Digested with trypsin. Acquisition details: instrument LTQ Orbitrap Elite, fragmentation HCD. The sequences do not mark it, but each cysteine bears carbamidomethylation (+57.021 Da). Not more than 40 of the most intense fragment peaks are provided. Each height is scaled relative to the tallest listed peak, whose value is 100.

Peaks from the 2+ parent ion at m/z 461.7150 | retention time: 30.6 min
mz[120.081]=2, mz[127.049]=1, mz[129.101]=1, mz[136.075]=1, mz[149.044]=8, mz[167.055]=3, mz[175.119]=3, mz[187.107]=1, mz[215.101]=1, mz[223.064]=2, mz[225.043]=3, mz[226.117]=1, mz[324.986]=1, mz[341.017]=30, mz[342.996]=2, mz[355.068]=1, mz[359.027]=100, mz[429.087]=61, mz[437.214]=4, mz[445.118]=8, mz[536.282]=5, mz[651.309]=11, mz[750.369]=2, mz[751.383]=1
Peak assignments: Imm-F = 120.08 | y1 = 175.12 | y3 = 437.21 | y4 = 536.28 | y5 = 651.31
Candidate sequences:
* GDVDVFDR 0.90
Formula: C39H59N11O15
Theoretical neutral mass: 921.4192 Da
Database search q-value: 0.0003
Order not shown by the fragments: G1-V3, F6-D7